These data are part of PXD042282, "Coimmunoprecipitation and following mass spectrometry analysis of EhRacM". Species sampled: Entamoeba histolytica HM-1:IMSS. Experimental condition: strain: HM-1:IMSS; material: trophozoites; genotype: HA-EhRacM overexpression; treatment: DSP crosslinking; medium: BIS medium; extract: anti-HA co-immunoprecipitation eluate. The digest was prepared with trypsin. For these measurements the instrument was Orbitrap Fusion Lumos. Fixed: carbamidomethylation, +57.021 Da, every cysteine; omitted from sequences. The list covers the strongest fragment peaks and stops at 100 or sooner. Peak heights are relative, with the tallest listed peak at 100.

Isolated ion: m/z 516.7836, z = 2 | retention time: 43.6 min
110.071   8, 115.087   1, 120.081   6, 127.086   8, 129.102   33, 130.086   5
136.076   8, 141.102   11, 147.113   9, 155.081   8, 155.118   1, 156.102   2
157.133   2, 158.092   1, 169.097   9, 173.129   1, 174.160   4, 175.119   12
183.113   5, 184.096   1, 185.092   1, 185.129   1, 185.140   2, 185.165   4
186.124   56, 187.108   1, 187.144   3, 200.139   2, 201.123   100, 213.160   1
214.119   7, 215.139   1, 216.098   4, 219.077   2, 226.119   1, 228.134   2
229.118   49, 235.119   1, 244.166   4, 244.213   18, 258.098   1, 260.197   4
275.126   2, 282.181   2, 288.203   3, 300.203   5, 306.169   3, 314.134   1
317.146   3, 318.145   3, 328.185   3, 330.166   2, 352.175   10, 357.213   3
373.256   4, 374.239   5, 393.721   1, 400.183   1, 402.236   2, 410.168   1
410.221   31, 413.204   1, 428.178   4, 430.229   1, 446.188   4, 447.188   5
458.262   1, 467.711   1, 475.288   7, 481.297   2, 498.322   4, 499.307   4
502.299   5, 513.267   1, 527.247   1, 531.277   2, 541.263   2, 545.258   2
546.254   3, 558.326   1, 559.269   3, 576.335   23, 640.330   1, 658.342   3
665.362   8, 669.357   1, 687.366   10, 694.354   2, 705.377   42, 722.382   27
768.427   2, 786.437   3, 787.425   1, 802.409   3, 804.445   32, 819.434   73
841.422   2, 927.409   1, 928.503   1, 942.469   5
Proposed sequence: DLVETTNIK
ID confidence: very strong, 99%
Modifications: none
Elemental formula: C44H77N11O17
Precursor error: +2.7 ppm
Intensity explained: 44%
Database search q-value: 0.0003
Protein match: Uncharacterized protein (EHI_155250, C4LW78)
Ion assignments: 129.102 is y1-H2O; 130.086 is y1-NH3; 147.113 is y1; 201.123 is a2; 229.118 is b2; 260.197 is y2; 317.146 is TTN internal; 328.185 is b3; 330.166 is VET internal; 357.213 is y3-NH3; 374.239 is y3; 393.721 is y7-H2O 2+; 430.229 is TTNI internal; 446.188 is ETTN internal; 458.262 is y4-NH3; 475.288 is y4; 558.326 is y5-H2O; 576.335 is y5; 687.366 is y6-H2O; 705.377 is y6; 786.437 is y7-H2O; 787.425 is y7-NH3; 804.445 is y7
Another precursor seems to contribute: NVPGYEVVR (2+, m/z 516.78): 175.119 is y1; 214.119 is b2; 373.256 is y3; 502.299 is y4; 665.362 is y5; 722.382 is y6; 819.434 is y7